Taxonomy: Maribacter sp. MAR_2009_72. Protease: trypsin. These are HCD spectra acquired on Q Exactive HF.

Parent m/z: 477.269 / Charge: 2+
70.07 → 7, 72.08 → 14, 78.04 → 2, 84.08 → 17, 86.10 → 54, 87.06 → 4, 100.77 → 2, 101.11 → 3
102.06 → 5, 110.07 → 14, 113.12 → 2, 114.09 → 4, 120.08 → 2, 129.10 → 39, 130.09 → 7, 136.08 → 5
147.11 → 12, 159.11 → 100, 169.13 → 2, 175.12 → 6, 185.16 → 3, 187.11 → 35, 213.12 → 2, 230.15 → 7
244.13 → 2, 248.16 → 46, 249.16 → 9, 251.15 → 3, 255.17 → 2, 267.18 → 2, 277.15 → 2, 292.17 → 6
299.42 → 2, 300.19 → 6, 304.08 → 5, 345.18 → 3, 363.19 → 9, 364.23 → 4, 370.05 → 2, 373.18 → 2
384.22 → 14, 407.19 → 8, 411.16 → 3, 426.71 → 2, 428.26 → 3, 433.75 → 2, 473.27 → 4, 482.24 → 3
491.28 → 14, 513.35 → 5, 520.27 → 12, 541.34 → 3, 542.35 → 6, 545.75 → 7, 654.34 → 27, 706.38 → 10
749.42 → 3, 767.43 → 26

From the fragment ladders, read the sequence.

The precursor at m/z 477.269 with charge 2+ has a neutral mass of 952.523 Da.

y ions read from the C-terminal end; the starting point is water plus a proton (19.018):
y1 147.11: +128.09 = K
y2 248.16: +101.05 = T
y3 363.19: +115.03 = D
y4 491.28: +128.09 = K
y5 654.34: +163.06 = Y
y6 767.43: +113.09 = L/I
Mass difference, last y ion to MH+: 186.10 = a gap consistent with S + V

From a start of one proton (1.007), the b ions read from the N-terminal end:
b2 187.11: +186.10 = a gap consistent with S + V
b3 300.19: +113.08 = L/I
b 706.38: +406.19 = a gap, left open
From: last b ion; to: whole peptide (MH+ - H2O); difference: 229.14 = a gap consistent with K + T

Combined: <gap 186.10>LYKDTK. These steps give only the mass of each gap. L stands for leucine or isoleucine, which have the same mass.

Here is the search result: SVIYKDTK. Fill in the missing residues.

186.10 Da is SV, whose residues add up to 186.100.
Calculated mass 952.523 Da; observed 952.523 Da.

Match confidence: confident
Labelled peaks: 72.08 imm(V), 84.08 imm(K-17), 86.10 imm(L/I), 101.11 imm(K), 129.10 y1-18, 130.09 y1-17, 136.08 imm(Y), 147.11 y1, 159.11 a2, 187.11 b2, 230.15 y2-18, 244.13 internal KD, 248.16 y2, 249.16 internal IY-28, 277.15 internal IY, 292.17 internal YK, 300.19 b3, 345.18 y3-18, 363.19 y3, 384.22 y6(2+), 407.19 internal YKD, 433.75 y7(2+), 473.27 y4-18, 491.28 y4, 520.27 internal IYKD, 654.34 y5, 706.38 b6, 749.42 y6-18, 767.43 y6